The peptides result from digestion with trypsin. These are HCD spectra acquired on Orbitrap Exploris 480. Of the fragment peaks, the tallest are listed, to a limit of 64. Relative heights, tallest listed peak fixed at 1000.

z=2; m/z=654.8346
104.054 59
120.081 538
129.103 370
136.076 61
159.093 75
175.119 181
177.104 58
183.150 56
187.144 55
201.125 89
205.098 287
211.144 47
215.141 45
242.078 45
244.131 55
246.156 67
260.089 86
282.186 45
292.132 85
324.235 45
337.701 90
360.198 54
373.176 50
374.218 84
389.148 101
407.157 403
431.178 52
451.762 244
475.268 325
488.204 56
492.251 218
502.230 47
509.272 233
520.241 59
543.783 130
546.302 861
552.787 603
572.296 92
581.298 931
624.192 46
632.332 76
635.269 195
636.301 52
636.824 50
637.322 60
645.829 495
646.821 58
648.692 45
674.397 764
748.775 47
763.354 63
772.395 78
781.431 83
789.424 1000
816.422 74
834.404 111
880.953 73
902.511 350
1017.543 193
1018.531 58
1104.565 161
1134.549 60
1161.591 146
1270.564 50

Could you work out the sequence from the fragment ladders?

Precursor m/z 654.8346, charge 2+, neutral mass 1307.655 Da.

y fragments, read from the C-terminus, starting with one water and one proton (19.018):
y1 175.119: +156.101 = R
y2 246.156: +71.037 = A
y3 374.218: +128.062 = Q
y4 475.268: +101.050 = T
y5 546.302: +71.034 = A
y6 674.397: +128.095 = K
y7 789.424: +115.027 = D
y8 902.511: +113.087 = L/I
y9 1017.543: +115.032 = D
y10 1104.565: +87.022 = S
y11 1161.591: +57.026 = G
Going from the last y ion to the whole peptide (MH+): 147.07 = F

b ladder, read from the N-terminal end, beginning with a proton (1.007):
b2 205.098: +204.091 = a gap that fits F + G (order open)
b3 292.132: +87.034 = S
b4 407.157: +115.025 = D
b5 520.241: +113.084 = L/I
b6 635.269: +115.028 = D
b8 834.404: +199.135 = a gap that fits A + K (order open)
b? 1134.549: +300.145 = an unresolved gap
From the final b ion to the full peptide (MH+, water subtracted): 156.10 = R

So the match is FGSDLDKATQAR, and its mass works out to 1307.647 Da. Note that the steps do not separate L from I.

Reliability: high, 99%
Peak identities:
y1 +R	175.119
y2 +A	246.156
y3 +Q	374.218
y4 +T	475.268
y5 +A	546.302
y6 +K	674.397
y6(2+)	337.701
y7 +D	789.424
y8 +L	902.511
y8(2+)	451.762
y9 +D	1017.543
y9(2+)	509.272
y10 +S	1104.565
y10(2+)	552.787
y11 +G	1161.591
y11(2+)	581.298
b2 +FG	205.098
b3 +S	292.132
b4 +D	407.157
b5 +L	520.241
b6 +D	635.269
b8 +KA	834.404
b11 +TQA	1134.549
y7-17	772.395
y10-18(2+)	543.783
y11-18(2+)	572.296
b4-18	389.148
b5-18	502.230
b7-18(2+)	373.176
a2	177.104
precursor-18(2+)	645.829
int(GSD-18)	242.078
int(DK)	244.131
int(GSD)	260.089
int(SDLD)	431.178
imm(F)	120.081